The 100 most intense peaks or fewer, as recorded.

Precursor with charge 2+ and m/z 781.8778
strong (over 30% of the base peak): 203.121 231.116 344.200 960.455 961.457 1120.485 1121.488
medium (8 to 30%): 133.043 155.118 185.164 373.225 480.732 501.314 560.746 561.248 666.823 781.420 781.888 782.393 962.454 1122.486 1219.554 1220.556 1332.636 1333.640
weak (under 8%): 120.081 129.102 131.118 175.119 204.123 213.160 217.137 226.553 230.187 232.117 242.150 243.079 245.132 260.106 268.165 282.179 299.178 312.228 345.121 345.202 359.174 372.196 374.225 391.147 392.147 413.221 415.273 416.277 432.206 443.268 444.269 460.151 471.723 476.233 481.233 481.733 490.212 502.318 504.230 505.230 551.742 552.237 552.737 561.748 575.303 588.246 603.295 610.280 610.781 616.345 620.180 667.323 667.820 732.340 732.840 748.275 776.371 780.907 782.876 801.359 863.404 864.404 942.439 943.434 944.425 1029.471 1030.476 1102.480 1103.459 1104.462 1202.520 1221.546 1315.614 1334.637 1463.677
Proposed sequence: VMLVC(+57.02)PSC(+57.02)DKPTR
Match confidence: secure
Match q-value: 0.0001
From protein: Large ribosomal subunit protein uL24 (rplX, H9UD86)
Residues: 70-82
Stretches of unproven order: K10-T12
Peak assignments:
* 133.04 = imm. C(cam)
* 175.12 = y1
* 185.16 = LV-CO internal
* 203.12 = a2
* 204.12 = a2 isotope
* 213.16 = LV internal
* 217.14 = ML-CO internal
* 231.12 = b2
* 232.12 = b2 isotope
* 245.13 = ML internal
* 260.11 = VC(+57.02) internal
* 344.20 = b3
* 345.12 = C(+57.02)PS internal
* 345.20 = b3 isotope
* 415.27 = a4
* 416.28 = a4 isotope
* 432.21 = y7++
* 443.27 = b4
* 444.27 = b4 isotope
* 460.15 = PSC(+57.02)D internal
* 471.72 = y8-H2O++
* 480.73 = y8++
* 481.23 = y8++ isotope
* 481.73 = y8++ 2nd isotope
* 501.31 = y4
* 502.32 = y4 isotope
* 504.23 = MLVC(+57.02) internal
* 505.23 = MLVC(+57.02) internal isotope
* 551.74 = y9-H2O++
* 552.24 = y9-NH3++
* 552.74 = y9-NH3++ isotope
* 560.75 = y9++
* 561.25 = y9++ isotope
* 561.75 = y9++ 2nd isotope
* 575.30 = a5
* 588.25 = PSC(+57.02)DK internal
* 603.30 = b5
* 610.28 = y10++
* 610.78 = y10++ isotope
* 616.35 = y5
* 666.82 = y11++
* 667.32 = y11++ isotope
* 667.82 = y11++ 2nd isotope
* 732.34 = y12++
* 732.84 = y12++ isotope
* 776.37 = y6
* 863.40 = y7
* 864.40 = y7 isotope
* 942.44 = y8-H2O
* 943.43 = y8-NH3
* 960.46 = y8
* 961.46 = y8 isotope
* 962.45 = y8 2nd isotope
* 1102.48 = y9-H2O
* 1103.46 = y9-NH3
* 1104.46 = y9-NH3 isotope
* 1120.49 = y9
* 1121.49 = y9 isotope
* 1122.49 = y9 2nd isotope
* 1202.52 = y10-NH3
* 1219.55 = y10
* 1220.56 = y10 isotope
* 1315.61 = y11-NH3
* 1332.64 = y11
* 1333.64 = y11 isotope
* 1334.64 = y11 2nd isotope
* 1463.68 = y12

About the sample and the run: The biological source of the sample is Fervidobacterium pennivorans DSM 9078. Conditions of this sample: strain: DSM 9078; genome: CP003260. Digestion protease: trypsin. Data were collected on Orbitrap Exploris 480.